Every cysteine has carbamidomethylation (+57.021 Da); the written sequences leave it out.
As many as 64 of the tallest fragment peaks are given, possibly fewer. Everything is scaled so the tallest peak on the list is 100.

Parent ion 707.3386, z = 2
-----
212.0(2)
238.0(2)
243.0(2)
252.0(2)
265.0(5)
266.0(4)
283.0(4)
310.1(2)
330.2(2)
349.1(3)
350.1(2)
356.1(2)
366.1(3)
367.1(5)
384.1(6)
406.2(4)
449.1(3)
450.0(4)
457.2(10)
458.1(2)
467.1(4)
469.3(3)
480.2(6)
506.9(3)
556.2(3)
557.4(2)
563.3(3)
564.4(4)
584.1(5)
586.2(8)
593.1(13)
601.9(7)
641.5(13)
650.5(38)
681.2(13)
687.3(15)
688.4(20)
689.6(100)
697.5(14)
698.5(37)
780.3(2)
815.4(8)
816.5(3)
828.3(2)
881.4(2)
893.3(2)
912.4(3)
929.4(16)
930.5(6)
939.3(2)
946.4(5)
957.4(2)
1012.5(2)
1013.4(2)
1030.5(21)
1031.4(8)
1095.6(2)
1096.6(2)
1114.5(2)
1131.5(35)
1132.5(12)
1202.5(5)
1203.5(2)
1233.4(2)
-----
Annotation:
212.0,b2
265.0,b3-H2O
283.0,b3
310.1,y2
366.1,b4-H2O
367.1,b4-NH3
384.1,b4
457.2,y3
458.1,y3 M+1
467.1,b5-H2O
586.2,y4
601.9,y10++
641.5,y11-H2O++
650.5,y11++
687.3,y5
698.5,precursor-H2O++
815.4,y6
816.5,y6 M+1
828.3,b8
912.4,y7-NH3
929.4,y7
930.5,y7 M+1
939.3,b9-H2O
957.4,b9
1013.4,y8-NH3
1030.5,y8
1031.4,y8 M+1
1131.5,y9
1132.5,y9 M+1
1202.5,y10
1203.5,y10 M+1
1233.4,b11
Possible sequences:
1) NPATTNQTEFER(+6), probability 0.99
Chemical formula: C52[13C]6H90N18O23
Error: -0.1 ppm
Share of listed intensity explained: 55%
Cleavages seen: 11 of 11
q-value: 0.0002
From protein: Cyclin-dependent kinase 9 (CDK9, P50750)
Residues: 359-370
Precursor neutral mass: 1412.663 Da
Order not fixed by the main ion series: none

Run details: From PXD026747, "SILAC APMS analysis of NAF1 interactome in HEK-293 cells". Sample: Homo sapiens. The sample: strain: Flp-In T-REx 293; material: cells; time: 3 h induction. Digestion of the proteins employed trypsin. The mass spectrometer was LTQ Orbitrap Elite. Fragments were measured at unit resolution, so match them within 0.5 m/z.